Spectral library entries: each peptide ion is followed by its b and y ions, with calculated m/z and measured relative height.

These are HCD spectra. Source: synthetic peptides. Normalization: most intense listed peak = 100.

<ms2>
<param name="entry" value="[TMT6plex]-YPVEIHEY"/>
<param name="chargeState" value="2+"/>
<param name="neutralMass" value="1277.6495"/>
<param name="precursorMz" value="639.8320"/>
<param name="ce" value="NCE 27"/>
<mass_to_charge>311.1237 393.2336 448.1827 484.7738 549.2951 561.2667 589.3547 718.3973 831.4814 886.4305 968.5403</mass_to_charge>
<i>2.0 11.0 23.0 83.0 100.0 9.0 4.0 38.0 55.0 4.0 6.0</i>
<annotation>"y2" "b1" "y3" "b6++" "b7++" "y4" "b3" "b4" "b5" "y7" "b6"</annotation>
</ms2>

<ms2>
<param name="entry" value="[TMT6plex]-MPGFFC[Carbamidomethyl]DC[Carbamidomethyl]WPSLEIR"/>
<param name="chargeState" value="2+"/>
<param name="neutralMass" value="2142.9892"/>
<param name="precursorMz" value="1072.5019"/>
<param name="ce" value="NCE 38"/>
<mass_to_charge>175.1190 288.2030 361.2107 417.2456 458.2635 515.2849 530.3297 617.3617 662.3533 714.4145 809.4218 892.4001 900.4938 969.4524 1060.5244 1084.4794 1175.5514 1244.5100 1335.5820 1430.5894 1482.6504 1629.7189 1686.7404 1783.7931</mass_to_charge>
<i>30.0 43.0 100.0 5.0 4.0 9.0 5.0 5.0 13.0 33.0 8.0 5.0 10.0 3.0 43.0 11.0 7.0 7.0 9.0 2.0 5.0 2.0 2.0 12.0</i>
<annotation>"y1" "y2" "b1" "y3" "b2" "b3" "y4" "y5" "b4" "y6" "b5" "y14++" "y7" "b6" "y8" "b7" "y9" "b8" "y10" "b9" "y11" "y12" "y13" "y14"</annotation>
</ms2>

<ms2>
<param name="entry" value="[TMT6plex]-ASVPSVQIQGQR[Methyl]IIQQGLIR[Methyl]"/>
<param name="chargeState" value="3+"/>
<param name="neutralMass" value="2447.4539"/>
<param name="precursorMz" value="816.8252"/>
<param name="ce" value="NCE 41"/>
<mass_to_charge>189.1346 301.2073 302.2187 388.2393 415.3027 472.3242 487.3078 584.3605 600.3828 655.4068 671.3926 719.4361 728.4413 747.9331 770.4610 804.4752 840.0074 841.5254 898.5195 925.0465 954.6095 981.5840 1011.6036 1017.5865 1031.1182 1074.1285 1074.6342 1139.6622 1196.6836</mass_to_charge>
<i>93.0 36.0 9.0 100.0 4.0 9.0 94.0 4.0 7.0 3.0 48.0 4.0 16.0 7.0 30.0 5.0 3.0 22.0 30.0 4.0 20.0 29.0 7.0 16.0 4.0 4.0 16.0 5.0 4.0</i>
<annotation>"y1" "b1" "y2" "b2" "y3" "y4" "b3" "b4" "y5" "y11++" "b5" "y12++" "y6" "b12++" "b6" "b13++" "y14++" "y7" "b7" "b15++" "y8" "y17++" "b8" "b17++" "y18++" "b18++" "y19++" "b9" "b10"</annotation>
</ms2>

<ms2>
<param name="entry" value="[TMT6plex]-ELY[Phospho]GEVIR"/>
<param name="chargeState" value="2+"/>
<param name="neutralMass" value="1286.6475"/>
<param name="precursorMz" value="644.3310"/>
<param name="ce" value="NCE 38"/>
<mass_to_charge>175.1190 288.2030 359.2128 387.2714 472.2969 516.3140 573.3355 715.3265 772.3480 816.3652 901.3906 929.4492 1000.4590 1113.5431</mass_to_charge>
<i>100.0 22.0 32.0 25.0 14.0 2.0 6.0 11.0 10.0 5.0 48.0 14.0 27.0 15.0</i>
<annotation>"y1" "y2" "b1" "y3" "b2" "y4" "y5" "b3" "b4" "y6" "b5" "y7" "b6" "b7"</annotation>
</ms2>

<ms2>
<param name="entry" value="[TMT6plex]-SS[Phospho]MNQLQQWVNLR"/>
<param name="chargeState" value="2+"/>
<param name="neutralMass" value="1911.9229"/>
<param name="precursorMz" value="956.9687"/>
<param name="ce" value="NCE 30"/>
<mass_to_charge>175.1190 288.2030 317.2022 402.2459 484.2006 501.3144 687.3937 729.2840 815.4523 857.3426 943.5108 970.4266 1056.5948 1098.4852 1184.6534 1226.5438 1298.6964 1429.7369 1738.8185</mass_to_charge>
<i>100.0 39.0 87.0 86.0 53.0 41.0 67.0 37.0 57.0 49.0 88.0 43.0 62.0 47.0 45.0 29.0 55.0 94.0 17.0</i>
<annotation>"y1" "y2" "b1" "y3" "b2" "y4" "y5" "b4" "y6" "b5" "y7" "b6" "y8" "b7" "y9" "b8" "y10" "y11" "b12"</annotation>
</ms2>

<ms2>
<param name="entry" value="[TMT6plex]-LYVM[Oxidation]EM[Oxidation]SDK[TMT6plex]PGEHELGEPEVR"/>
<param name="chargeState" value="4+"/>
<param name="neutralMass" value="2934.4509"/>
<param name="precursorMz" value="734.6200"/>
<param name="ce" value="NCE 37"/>
<mass_to_charge>175.1190 250.6450 274.1874 343.2543 403.2299 500.2827 506.3176 533.2698 569.3072 605.3860 607.6495 626.3018 629.3253 636.6602 670.0022 674.8282 685.6720 686.3468 713.0164 750.7111 752.4214 769.7182 794.4118 799.4308 853.4572 871.4489 881.4640 910.9706 928.4734 935.9702 954.4866 1028.4994 1065.5323 1230.5583 1251.5964 1348.6492</mass_to_charge>
<i>34.0 3.0 79.0 29.0 2.0 87.0 44.0 16.0 12.0 60.0 4.0 2.0 11.0 2.0 7.0 16.0 5.0 95.0 7.0 2.0 16.0 2.0 15.0 100.0 22.0 4.0 12.0 5.0 55.0 8.0 14.0 2.0 10.0 3.0 4.0 12.0</i>
<annotation>"y1" "y4++" "y2" "b1" "y3" "y4" "b2" "y9++" "y13+++" "b3" "y14+++" "y11++" "y5" "y15+++" "b13+++" "y12++" "y16+++" "y6" "b14+++" "b15+++" "b4" "b16+++" "b9++" "y7" "y13++" "b11++" "b5" "y14++" "y8" "b12++" "y15++" "b6" "y9" "b8" "y11" "y12"</annotation>
</ms2>

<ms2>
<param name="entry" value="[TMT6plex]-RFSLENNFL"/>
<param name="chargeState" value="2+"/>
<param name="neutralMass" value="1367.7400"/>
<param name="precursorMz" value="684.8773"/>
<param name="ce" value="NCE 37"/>
<mass_to_charge>132.1019 279.1703 367.2315 386.2713 431.7528 488.7743 533.3397 545.7958 619.3300 733.4558 862.4984 976.5413 1090.5842</mass_to_charge>
<i>5.0 14.0 5.0 7.0 27.0 48.0 1.0 100.0 16.0 4.0 11.0 14.0 21.0</i>
<annotation>"y1" "y2" "b4++" "b1" "b5++" "b6++" "b2" "b7++" "b8++" "b4" "b5" "b6" "b7"</annotation>
</ms2>

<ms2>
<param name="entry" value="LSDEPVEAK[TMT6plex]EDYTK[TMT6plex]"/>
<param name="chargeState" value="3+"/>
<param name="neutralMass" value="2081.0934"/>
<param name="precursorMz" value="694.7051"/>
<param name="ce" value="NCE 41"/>
<mass_to_charge>201.1234 316.1503 376.2757 445.1929 477.3234 621.3607 640.3867 656.8793 721.4006 755.4137 770.9348 803.3959 819.4612 883.9825 884.4563 941.4959 1241.7142</mass_to_charge>
<i>31.0 36.0 100.0 5.0 59.0 35.0 87.0 64.0 57.0 36.0 28.0 6.0 77.0 7.0 36.0 5.0 5.0</i>
<annotation>"b2" "b3" "y1" "b4" "y2" "y6++" "y3" "y7++" "y8++" "y4" "y9++" "b12++" "y10++" "y11++" "y5" "y12++" "y6"</annotation>
</ms2>

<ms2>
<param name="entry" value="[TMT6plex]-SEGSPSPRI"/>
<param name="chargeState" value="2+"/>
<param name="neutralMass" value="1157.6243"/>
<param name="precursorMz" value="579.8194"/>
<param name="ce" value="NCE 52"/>
<mass_to_charge>132.1019 288.2030 317.2022 385.2558 446.2448 472.2878 503.2663 569.3406 590.2983 687.3511 713.3940 774.3831</mass_to_charge>
<i>4.0 3.0 28.0 13.0 40.0 3.0 61.0 8.0 100.0 4.0 11.0 10.0</i>
<annotation>"y1" "y2" "b1" "y3" "b2" "y4" "b3" "y5" "b4" "b5" "y7" "b6"</annotation>
</ms2>

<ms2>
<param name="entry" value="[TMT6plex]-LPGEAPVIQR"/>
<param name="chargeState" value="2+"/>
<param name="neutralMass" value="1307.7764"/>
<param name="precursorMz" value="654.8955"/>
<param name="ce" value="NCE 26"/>
<mass_to_charge>175.1190 343.2543 626.3711 683.4199 697.4082 893.5294 966.5367</mass_to_charge>
<i>6.7 86.7 6.7 13.3 6.7 6.7 100.0</i>
<annotation>"y1" "b1" "b4" "y6" "b5" "b7" "y9"</annotation>
</ms2>

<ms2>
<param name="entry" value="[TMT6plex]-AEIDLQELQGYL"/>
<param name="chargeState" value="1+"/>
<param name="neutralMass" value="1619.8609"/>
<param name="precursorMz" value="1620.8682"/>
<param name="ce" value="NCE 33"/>
<mass_to_charge>301.2073 430.2499 543.3340 658.3609 771.4450 899.5035 1028.5461 1141.6302 1269.6888 1326.7102 1489.7736</mass_to_charge>
<i>10.0 33.0 17.0 100.0 36.0 50.0 79.0 41.0 24.0 12.0 7.0</i>
<annotation>"b1" "b2" "b3" "b4" "b5" "b6" "b7" "b8" "b9" "b10" "b11"</annotation>
</ms2>